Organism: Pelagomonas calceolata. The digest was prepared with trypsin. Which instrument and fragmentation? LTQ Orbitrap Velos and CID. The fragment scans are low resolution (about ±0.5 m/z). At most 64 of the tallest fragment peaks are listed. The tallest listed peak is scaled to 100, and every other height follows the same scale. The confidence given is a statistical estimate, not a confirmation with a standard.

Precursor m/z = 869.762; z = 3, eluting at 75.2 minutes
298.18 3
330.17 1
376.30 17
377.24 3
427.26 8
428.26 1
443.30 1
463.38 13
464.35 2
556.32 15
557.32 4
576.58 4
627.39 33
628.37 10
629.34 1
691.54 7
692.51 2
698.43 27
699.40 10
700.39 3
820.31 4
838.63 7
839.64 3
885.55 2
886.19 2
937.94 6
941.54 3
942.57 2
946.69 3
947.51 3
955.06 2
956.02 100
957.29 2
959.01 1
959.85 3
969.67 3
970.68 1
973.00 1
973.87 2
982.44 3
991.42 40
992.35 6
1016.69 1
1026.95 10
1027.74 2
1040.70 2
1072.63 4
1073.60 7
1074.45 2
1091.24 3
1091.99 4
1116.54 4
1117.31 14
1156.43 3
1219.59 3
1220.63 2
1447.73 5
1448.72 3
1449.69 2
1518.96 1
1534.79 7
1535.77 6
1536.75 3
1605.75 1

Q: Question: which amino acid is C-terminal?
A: K = lysine.

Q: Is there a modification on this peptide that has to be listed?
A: Yes, it is modified: acetylation on the N-terminus and a TMT 6/10/11-plex tag on K22.

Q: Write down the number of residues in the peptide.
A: 22 residues.

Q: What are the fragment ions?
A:
298.18: b3
376.30: y1
377.24: y1+i
427.26: b4
428.26: b4+i
463.38: y2
464.35: y2+i
556.32: b5
557.32: b5+i
576.58: y3
627.39: b6
628.37: b6+i
691.54: y4
692.51: y4+i
698.43: b7
838.63: y5
839.64: y5+i
946.69: y15-H2O²⁺
969.67: y6
970.68: y6+i
991.42: y16²⁺
1026.95: y17²⁺
1040.70: y7
1091.24: y18²⁺
1116.54: b21²⁺

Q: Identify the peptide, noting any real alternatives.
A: [+42.0106]-AALEEAAPTQDEEVAAMFDLSK[+229.1629]
Reliability: 99%

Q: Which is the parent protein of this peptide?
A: Translation initiation factor IF2/IF5 domain-containing protein (PECAL_2P25100, A0A8J2SK24), residues 2 to 23.

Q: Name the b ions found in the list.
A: b3, b4, b5, b6, b7 and b21.

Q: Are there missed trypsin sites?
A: Missed sites: 0.

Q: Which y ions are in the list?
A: y1, y2, y3, y4, y5, y6, y7, y16, y17 and y18.